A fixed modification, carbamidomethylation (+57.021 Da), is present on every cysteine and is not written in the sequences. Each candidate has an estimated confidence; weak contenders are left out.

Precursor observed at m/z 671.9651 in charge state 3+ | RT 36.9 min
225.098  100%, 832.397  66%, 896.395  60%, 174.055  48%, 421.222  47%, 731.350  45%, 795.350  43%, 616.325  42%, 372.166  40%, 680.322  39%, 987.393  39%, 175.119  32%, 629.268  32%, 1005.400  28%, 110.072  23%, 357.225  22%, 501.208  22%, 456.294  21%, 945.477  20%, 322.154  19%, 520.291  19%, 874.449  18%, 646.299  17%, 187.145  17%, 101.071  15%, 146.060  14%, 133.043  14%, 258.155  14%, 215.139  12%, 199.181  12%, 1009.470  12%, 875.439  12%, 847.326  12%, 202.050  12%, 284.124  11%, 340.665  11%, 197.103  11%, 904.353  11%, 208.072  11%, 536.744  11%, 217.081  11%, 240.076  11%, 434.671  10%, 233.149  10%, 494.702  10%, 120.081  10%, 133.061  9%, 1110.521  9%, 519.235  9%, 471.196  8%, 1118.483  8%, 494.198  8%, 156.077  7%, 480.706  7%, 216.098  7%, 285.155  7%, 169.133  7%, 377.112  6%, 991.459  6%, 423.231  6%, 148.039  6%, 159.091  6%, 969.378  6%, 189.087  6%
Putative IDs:
  SHFEQW(diox)GTLTDCVVM(ox)R: high
Monoisotopic mass: 2012.8720 Da | Intensity explained: 78% | Neutral mass: 2012.873 Da | Order taken from the database: S1-H2
Fragment annotation:
225.098  100% (b2), 832.397  66% (y7-CH4SO), 896.395  60% (y7), 174.055  48% (?), 421.222  47% (y3), 731.350  45% (y6-CH4SO), 795.350  43% (y6), 616.325  42% (y5-CH4SO), 372.166  40% (b3), 680.322  39% (y5), 987.393  39% (b8-H2O), 175.119  32% (y1), 629.268  32% (b5), 1005.400  28% (b8), 110.072  23% (H immonium), 357.225  22% (y3-CH4SO), 501.208  22% (b4), 456.294  21% (y4-CH4SO), 945.477  20% (y8-CH4SO), 322.154  19% (y2), 520.291  19% (y4), 874.449  18% (?), 646.299  17% (?), 187.145  17% (internal TL-CO), 101.071  15% (Q immonium), 146.060  14% (?), 133.043  14% (C(cam) immonium), 258.155  14% (y2-CH4SO), 215.139  12% (internal TL), 199.181  12% (?), 1009.470  12% (y8), 875.439  12% (?), 847.326  12% (b6), 202.050  12% (?), 284.124  11% (?), 340.665  11% (y5++), 197.103  11% (a2), 904.353  11% (b7), 208.072  11% (?), 536.744  11% (?), 217.081  11% (internal TD), 240.076  11% (?), 434.671  10% (?), 233.149  10% (?), 494.702  10% (b8-H2O++ 13C), 120.081  10% (F immonium), 133.061  9% (?), 1110.521  9% (y9), 519.235  9% (?), 471.196  8% (?), 1118.483  8% (b9), 494.198  8% (b8-H2O++), 156.077  7% (?), 480.706  7% (?), 216.098  7% (?), 285.155  7% (?), 169.133  7% (?), 377.112  6% (internal TDC), 991.459  6% (y8-H2O), 423.231  6% (?), 148.039  6% (?), 159.091  6% (W immonium), 969.378  6% (?), 189.087  6% (internal TD-CO)

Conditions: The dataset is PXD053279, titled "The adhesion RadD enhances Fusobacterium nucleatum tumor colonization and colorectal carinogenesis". Sample from Homo sapiens. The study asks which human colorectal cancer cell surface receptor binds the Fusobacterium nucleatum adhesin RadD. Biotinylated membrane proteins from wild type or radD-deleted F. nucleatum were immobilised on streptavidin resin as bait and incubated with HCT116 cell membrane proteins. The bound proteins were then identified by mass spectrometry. Sample conditions: strain: HCT116 (prey membrane proteins); material: streptavidin pull-down eluate; genotype: radD deletion F. nucleatum bait; treatment: bait: biotinylated F. nucleatum membrane proteins. Cleavage enzyme: trypsin. Spectra were recorded on Q Exactive HF using HCD fragmentation.